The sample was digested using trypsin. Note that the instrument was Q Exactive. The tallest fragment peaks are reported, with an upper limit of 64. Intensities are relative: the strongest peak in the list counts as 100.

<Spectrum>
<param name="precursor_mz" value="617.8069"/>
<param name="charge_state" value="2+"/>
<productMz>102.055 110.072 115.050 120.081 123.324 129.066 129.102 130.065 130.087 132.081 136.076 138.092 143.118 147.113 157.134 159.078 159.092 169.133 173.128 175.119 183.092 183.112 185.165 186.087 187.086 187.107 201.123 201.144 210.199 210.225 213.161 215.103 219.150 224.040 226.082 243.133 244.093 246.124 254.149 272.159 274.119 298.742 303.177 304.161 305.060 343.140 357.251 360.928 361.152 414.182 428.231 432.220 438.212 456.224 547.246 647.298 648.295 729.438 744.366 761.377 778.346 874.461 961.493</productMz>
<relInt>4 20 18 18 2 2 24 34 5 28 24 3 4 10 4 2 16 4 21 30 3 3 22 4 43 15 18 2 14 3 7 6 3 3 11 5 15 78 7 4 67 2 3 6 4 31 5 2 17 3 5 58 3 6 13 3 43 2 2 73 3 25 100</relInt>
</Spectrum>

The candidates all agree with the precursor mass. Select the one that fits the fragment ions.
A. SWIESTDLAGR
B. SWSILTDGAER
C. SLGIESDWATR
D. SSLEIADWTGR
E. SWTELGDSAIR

B, that is, SWSILTDGAER. How many b and y ions does each candidate match? 4 for A, 10 for B, 2 for C, 1 for D and 3 for E.

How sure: 99%
Peaks accounted for: {"175.119": "y1+ +R", "304.161": "y2+ +E", "432.220": "y4+ +GA", "547.246": "y5+ +D", "648.295": "y6+ +T", "761.377": "y7+ +L", "874.461": "y8+ +I", "961.493": "y9+ +S", "274.119": "b2+ +SW", "361.152": "b3+ +S", "343.140": "b3-H2O+", "456.224": "b4-H2O+", "246.124": "a2+", "129.066": "int GA", "173.128": "int SI-CO", "183.112": "int SI-H2O", "201.123": "int SI", "244.093": "int DGA", "102.055": "Imm-E", "159.092": "Imm-W"}